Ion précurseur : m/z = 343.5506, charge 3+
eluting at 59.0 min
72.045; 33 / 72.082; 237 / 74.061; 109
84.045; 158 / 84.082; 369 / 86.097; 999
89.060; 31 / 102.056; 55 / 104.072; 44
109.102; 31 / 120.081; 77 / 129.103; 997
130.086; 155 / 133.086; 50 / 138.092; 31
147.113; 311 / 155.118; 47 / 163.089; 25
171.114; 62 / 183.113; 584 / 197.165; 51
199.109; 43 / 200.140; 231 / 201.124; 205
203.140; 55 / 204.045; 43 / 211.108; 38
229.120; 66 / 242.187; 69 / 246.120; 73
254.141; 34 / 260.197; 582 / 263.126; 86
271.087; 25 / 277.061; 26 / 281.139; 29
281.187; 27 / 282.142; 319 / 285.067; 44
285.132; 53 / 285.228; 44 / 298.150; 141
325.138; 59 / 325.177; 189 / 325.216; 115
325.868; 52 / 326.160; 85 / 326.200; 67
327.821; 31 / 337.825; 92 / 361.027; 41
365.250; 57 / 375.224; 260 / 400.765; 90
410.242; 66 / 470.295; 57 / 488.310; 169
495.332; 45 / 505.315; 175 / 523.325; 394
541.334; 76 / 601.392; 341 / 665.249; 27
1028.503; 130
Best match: EVAKLLDLK [0.99]
PTMs: none; Calculated mass: 1027.6277 Da; Mass error: +2.2 ppm; Cleavages seen: 7 of 8; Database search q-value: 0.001; Protein match: Methionine--tRNA ligase, cytoplasmic (MARS1, P56192); Residues: 872-880; Protein's organism: Homo sapiens; Neutral mass: 1027.630 Da
Matched peaks:
m/z 72.082: V immonium
m/z 74.061: y1(2+)
m/z 84.045: E-H2O immonium
m/z 84.082: K-NH3 immonium
m/z 86.097: L/I immonium
m/z 102.056: a1
m/z 129.103: y1-H2O
m/z 130.086: y1-NH3
m/z 147.113: y1
m/z 171.114: VA internal
m/z 200.140: AK internal
m/z 201.124: a2
m/z 211.108: b2-H2O
m/z 229.120: b2
m/z 242.187: y2-H2O
m/z 260.197: y2
m/z 282.142: b3-H2O
m/z 365.250: y6(2+)
m/z 375.224: y3
m/z 400.765: y7(2+)
m/z 410.242: b4-H2O
m/z 470.295: y4-H2O
m/z 488.310: y4
m/z 523.325: b5-H2O
m/z 541.334: b5
m/z 601.392: y5

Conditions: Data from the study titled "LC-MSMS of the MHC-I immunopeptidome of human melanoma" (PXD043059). The material is from Homo sapiens. Sample conditions: extract: MHC class I immunoprecipitated peptides. Which protease was used? None; the peptides were measured undigested. The spectra were recorded on orbitrap.